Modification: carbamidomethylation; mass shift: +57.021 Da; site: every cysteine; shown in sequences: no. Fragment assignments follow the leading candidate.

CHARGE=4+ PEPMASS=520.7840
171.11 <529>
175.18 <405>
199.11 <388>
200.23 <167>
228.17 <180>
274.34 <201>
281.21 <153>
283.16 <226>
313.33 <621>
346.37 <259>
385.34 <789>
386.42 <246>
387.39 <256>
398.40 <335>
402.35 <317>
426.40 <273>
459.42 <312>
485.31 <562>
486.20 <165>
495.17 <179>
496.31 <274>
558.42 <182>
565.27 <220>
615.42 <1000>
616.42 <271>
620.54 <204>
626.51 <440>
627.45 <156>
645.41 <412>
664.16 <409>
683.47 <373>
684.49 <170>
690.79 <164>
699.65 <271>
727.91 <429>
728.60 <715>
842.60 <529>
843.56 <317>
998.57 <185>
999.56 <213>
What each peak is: y1 = 175.18; y2 = 274.34; y3 = 387.39; y5 = 645.41; y8 = 998.57; y10^2 = 620.54; y11^2 = 664.16; y12^2 = 699.65; y13^2 = 727.91; b3 = 385.34; b5 = 626.51; b6 = 683.47; b4-NH3 = 496.31; a2 = 228.17; b3 isotope = 386.42; b6 isotope = 684.49
Proposed peptide: RVEQLGASLKHSEEELVR
Confidence: confident
Calculated mass: 2079.1073 Da
Precursor mass error: -0.2 ppm
Share of listed intensity explained: 39%
Bond coverage: 10 of 17
Measured neutral mass: 2079.107 Da
Stretches of unproven order: R1-E3, Q4-L5, L9-K10, H11-E13

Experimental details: The analysed material came from Gallus gallus. Protease for the digest: trypsin. Instrument for these spectra: LTQ Orbitrap Velos. Fragment tolerance: 0.5 m/z.